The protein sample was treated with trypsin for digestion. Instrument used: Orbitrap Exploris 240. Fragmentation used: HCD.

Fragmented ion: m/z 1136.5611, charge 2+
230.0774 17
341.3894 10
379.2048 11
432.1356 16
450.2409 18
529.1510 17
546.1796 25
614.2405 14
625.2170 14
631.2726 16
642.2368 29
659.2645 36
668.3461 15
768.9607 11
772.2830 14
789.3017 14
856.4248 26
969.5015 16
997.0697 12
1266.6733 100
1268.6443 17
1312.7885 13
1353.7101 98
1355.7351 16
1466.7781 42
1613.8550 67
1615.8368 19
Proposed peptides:
1. NDSDNIFLSPLSISTAFAMTK	99%
PTMs: none
Chemical formula: C100H158N24O34S
Calculated mass: 2271.1093 Da
Bonds covered: 12 of 20
Measured neutral mass: 2271.108 Da
Peak labels:
* 230.08 = b2+
* 379.20 = y3+
* 432.14 = b4+
* 450.24 = y4+
* 529.15 = b5-NH3+
* 546.18 = b5+
* 631.27 = a6+
* 642.24 = b6-NH3+
* 659.26 = b6+
* 668.35 = y6+
* 789.30 = b7-NH3+
* 856.42 = y8+
* 969.50 = y9+
* 1266.67 = y12+
* 1353.71 = y13+
* 1466.78 = y14+
* 1613.86 = y15+